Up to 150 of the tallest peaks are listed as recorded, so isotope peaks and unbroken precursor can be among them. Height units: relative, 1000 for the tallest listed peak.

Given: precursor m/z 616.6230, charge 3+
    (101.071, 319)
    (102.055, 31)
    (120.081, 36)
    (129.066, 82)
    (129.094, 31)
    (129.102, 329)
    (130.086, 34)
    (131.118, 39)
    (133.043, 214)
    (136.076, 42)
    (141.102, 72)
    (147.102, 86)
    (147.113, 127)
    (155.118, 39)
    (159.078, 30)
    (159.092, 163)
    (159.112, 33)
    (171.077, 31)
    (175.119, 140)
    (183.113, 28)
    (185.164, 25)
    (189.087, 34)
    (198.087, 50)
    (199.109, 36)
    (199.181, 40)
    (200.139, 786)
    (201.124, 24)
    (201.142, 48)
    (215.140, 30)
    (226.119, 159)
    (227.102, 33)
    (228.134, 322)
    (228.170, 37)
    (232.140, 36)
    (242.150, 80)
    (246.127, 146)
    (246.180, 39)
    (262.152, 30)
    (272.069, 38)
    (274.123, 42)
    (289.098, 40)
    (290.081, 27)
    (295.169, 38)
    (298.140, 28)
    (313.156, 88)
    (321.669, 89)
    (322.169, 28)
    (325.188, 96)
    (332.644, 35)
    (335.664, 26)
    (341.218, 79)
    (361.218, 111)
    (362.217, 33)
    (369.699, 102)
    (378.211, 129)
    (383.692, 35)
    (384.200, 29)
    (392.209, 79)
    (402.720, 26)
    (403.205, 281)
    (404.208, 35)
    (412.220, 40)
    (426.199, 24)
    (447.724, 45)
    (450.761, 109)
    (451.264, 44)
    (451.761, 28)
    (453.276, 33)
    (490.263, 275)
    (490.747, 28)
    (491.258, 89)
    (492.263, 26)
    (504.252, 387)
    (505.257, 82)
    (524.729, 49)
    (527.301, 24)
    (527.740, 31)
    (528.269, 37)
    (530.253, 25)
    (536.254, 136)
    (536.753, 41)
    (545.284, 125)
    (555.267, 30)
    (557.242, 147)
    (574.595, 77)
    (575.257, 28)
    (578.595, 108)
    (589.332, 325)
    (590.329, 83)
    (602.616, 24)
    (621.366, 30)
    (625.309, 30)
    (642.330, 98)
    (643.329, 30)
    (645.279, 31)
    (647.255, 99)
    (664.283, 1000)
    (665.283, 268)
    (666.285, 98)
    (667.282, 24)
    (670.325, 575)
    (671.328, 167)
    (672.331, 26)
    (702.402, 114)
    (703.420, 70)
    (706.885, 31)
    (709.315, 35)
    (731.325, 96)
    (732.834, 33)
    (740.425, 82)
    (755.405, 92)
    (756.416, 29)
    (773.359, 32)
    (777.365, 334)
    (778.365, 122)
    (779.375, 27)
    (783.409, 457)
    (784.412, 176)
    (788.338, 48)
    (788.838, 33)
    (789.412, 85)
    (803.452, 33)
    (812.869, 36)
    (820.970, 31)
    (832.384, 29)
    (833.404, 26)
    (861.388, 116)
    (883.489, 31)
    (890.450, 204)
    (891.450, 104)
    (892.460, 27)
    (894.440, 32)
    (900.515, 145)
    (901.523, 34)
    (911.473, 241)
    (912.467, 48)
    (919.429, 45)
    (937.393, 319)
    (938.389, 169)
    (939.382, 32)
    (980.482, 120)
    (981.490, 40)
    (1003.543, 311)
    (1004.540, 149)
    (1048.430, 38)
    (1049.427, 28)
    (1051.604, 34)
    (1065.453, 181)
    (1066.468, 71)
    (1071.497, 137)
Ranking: {"DNRGNLLQC[+57.0215]IC[+57.0215]TGNGR": 0.99}
Chemical formula: C71H122N28O26S2 | Calculated monoisotopic mass: 1846.8526 Da | Mass error: -3.0 ppm | Explained intensity: 45% | Stretches of unproven order: D1-N5, G13-N14
Fragment matches:
y6: 664.283
b6: 670.325
b7: 783.409
y5: 504.252
y7: 777.365
y8: 937.393
imm(Q): 101.071
y4: 403.205
y6 M+1: 665.283
b8: 911.473
imm(C(cam)): 133.043
y9: 1065.453
b7 M+1: 784.412
y8 M+1: 938.389
b6 M+1: 671.328
b5: 557.242
y1: 175.119
b9: 1071.497
b9 2+: 536.254
y7 M+1: 778.365
y6-NH3: 647.255
y6 M+2: 666.285
a6: 642.330
y5 M+1: 505.257
b7 2+: 392.209
int. NLL: 341.218
b8-NH3 2+: 447.724
b9 2+ M+1: 536.753
y9-NH3: 1048.430
y2: 232.140
b7-NH3 2+: 383.692
y6 2+: 332.644
y4 M+1: 404.208
b8-NH3: 894.440
b9-NH3 2+: 527.740
a6 M+1: 643.329
y9-NH3 M+1: 1049.427
y7 M+2: 779.375
b6 2+: 335.664
b6 M+2: 672.331

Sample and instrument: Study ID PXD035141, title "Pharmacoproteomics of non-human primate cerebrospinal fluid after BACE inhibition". The sample was obtained from Macaca mulatta. Experimental condition: material: cerebrospinal fluid. Protease: trypsin. How were the spectra acquired? On Q Exactive, using HCD.